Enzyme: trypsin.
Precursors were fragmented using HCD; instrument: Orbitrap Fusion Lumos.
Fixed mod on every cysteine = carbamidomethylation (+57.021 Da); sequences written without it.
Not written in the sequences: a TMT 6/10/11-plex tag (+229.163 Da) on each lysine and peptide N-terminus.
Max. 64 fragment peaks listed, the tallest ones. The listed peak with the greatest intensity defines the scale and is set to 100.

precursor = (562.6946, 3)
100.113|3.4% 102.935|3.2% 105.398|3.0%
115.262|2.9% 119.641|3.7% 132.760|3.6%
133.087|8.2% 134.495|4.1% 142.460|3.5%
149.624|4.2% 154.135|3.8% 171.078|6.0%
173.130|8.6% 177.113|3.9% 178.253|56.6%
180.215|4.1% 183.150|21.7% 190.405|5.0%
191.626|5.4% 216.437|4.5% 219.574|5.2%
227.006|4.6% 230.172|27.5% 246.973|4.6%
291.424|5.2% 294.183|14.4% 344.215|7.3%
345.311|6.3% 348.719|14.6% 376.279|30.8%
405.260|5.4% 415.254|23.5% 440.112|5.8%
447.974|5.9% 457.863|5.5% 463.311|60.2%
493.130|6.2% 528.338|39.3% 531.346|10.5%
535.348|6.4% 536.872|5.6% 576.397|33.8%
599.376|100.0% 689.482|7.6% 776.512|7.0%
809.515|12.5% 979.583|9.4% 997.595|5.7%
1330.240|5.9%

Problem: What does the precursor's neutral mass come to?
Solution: 1685.062 Da = 3 × (m/z − 1.00728).

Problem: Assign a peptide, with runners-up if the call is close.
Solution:
1) NALAPITSLISK (near certain)

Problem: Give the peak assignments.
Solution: y1 (376.279); y2 (463.311); y3 (576.397); y4 (689.482); y5 (776.512); b1 (344.215); b2 (415.254); b3 (528.338); b4 (599.376); b6 (809.515); b8 (997.595); y8-H2O++ (535.348); b8-H2O (979.583); cleaved tag (230.172)